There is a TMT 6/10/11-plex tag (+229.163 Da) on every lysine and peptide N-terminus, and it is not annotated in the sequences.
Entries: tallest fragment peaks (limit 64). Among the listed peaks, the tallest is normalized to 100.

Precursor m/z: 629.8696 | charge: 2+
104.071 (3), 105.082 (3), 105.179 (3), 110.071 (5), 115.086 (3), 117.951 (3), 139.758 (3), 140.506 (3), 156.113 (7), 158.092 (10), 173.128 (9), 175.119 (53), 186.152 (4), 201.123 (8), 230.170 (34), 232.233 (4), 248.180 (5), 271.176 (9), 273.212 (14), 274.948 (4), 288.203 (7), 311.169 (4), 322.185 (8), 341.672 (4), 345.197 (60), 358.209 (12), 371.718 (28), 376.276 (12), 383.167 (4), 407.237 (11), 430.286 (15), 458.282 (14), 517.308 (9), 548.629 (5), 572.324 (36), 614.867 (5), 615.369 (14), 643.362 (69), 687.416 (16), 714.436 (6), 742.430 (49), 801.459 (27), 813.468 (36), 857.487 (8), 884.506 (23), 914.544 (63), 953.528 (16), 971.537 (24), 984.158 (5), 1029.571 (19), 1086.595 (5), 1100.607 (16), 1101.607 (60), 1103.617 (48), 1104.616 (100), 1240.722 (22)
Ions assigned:
y1 +R: 175.12
y2 +L: 288.20
y5 +AAS: 517.31
y7 +AV: 687.42
y8 +N: 801.46
y9 +I: 914.54
b1 +D: 345.20
b2 +I: 458.28
b3 +N: 572.32
b4 +A: 643.36
b5 +V: 742.43
b6 +A: 813.47
b7 +A: 884.51
b8 +S: 971.54
y1-17: 158.09
y2-17: 271.18
y3-17: 358.21
b8-18: 953.53
a2: 430.29
a4: 615.37
a5: 714.44
internal-SL-28: 173.13
internal-SL: 201.12
whole tag: 230.17
Top candidate: DINAVAASLR
Confidence in the match: high, 99%
Modified residues: only the fixed ones; Mass error: +0.2 ppm; Backbone bonds with an ion: 9 of 9

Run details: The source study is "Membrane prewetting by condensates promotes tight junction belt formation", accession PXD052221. The analysed material came from Canis lupus familiaris. The sample: strain: MDCK-II. Proteins were subjected to digestion with trypsin. What were the spectra measured on? Orbitrap Fusion Lumos.